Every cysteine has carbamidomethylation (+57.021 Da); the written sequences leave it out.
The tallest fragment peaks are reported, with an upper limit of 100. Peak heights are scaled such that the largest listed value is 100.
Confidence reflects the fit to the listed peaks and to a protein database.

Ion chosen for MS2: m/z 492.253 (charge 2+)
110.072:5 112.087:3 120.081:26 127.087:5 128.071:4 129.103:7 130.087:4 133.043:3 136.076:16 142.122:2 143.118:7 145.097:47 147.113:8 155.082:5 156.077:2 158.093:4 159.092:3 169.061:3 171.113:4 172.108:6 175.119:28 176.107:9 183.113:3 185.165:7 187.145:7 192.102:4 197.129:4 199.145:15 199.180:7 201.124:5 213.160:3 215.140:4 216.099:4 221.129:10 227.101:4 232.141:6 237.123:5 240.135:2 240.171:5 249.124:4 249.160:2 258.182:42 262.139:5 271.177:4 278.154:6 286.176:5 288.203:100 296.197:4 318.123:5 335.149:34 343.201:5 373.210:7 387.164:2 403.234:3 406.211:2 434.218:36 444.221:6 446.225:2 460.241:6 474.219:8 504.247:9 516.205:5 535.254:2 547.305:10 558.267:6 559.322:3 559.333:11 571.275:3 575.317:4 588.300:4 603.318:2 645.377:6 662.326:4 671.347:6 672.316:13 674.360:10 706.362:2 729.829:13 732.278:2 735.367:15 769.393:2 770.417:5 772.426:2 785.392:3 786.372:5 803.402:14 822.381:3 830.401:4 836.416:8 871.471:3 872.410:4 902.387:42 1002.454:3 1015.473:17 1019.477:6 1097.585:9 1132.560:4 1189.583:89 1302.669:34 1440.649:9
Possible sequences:
1. FTFQSPEK (90%)
PTMs: none
Theoretical neutral mass: 982.4760 Da
Matched intensity: 11%
Backbone bonds with an ion: 6 of 7
Ion assignments:
120.081  immonium F
129.103  y1-18
130.087  y1-17
147.113  y1
221.129  a2
249.124  b2
373.210  y3
460.241  y4
571.275  y5-17
588.300  y5
735.367  y6
836.416  y7

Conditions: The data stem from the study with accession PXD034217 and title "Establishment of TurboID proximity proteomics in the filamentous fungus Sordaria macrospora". The sample was sourced from Sordaria macrospora. The study establishes TurboID-based proximity labeling (BioID) in the filamentous fungus Sordaria macrospora, using the STRIPAK complex interactor SCI1 as bait. Four biological replicates of a deletion strain complemented with SCI1-TurboID and four of a control strain expressing free TurboID were biotin-boosted, and biotinylated proteins were affinity-enriched and quantified label-free. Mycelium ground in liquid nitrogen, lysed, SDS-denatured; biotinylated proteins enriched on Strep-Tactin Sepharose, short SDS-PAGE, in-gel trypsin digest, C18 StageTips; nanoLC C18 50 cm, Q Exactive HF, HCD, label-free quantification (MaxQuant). Cleaved with trypsin. Acquired on Q Exactive HF. Fragments with a clear isotope pattern were recalculated as singly charged ions.